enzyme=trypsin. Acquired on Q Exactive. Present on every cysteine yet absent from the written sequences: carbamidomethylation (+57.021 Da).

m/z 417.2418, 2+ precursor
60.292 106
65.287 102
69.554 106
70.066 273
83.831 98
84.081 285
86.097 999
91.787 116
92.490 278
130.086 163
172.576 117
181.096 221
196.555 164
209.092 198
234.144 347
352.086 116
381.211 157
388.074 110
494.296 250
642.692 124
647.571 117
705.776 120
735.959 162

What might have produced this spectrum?
EPIIFSK (99%)

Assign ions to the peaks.
imm(P) 70.066
imm(K-NH3) 84.081
imm(L/I) 86.097
y1-NH3 130.086
b2-H2O 209.092
y2 234.144
y3 381.211
y4 494.296

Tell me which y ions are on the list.
y2, y3 and y4.

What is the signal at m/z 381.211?
The identity of the m/z 381.211 peak is y3: the last 3 residues (FSK), charge 1+.

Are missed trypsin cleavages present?
None present.